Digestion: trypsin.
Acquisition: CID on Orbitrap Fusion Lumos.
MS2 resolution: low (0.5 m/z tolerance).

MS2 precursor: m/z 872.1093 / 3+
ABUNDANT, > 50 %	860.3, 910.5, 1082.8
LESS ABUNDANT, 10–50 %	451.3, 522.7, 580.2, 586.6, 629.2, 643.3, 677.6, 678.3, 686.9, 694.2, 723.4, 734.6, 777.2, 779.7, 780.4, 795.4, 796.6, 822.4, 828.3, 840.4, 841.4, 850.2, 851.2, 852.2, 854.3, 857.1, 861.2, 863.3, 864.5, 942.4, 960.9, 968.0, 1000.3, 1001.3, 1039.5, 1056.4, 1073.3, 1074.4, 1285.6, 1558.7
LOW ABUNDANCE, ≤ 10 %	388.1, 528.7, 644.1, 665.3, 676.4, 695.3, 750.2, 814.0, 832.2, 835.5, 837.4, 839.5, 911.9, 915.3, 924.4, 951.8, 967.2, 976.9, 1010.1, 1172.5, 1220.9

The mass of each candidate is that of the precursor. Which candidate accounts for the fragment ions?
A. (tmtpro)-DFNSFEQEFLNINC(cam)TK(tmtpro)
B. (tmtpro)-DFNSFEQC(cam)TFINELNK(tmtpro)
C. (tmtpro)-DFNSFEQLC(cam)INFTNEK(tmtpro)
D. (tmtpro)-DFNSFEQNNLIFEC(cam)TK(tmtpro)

Best fit: C

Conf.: high, 99%
Matched peaks: 451.3 = y1; 528.7 = y6²⁺; 580.2 = y2; 643.3 = b8²⁺; 665.3 = y8²⁺; 694.2 = y3; 695.3 = y3 13C; 723.4 = b9²⁺; 750.2 = b4-H2O; 779.7 = b10²⁺; 795.4 = y4; 841.4 = y11-H2O²⁺; 910.5 = b12²⁺; 924.4 = y5-H2O or y12²⁺; 942.4 = y5; 951.8 = b13-H2O²⁺; 960.9 = b13²⁺; 968.0 = y13²⁺; 1056.4 = y6; 1082.8 = b15²⁺; 1172.5 = b7; 1285.6 = b8; 1558.7 = b10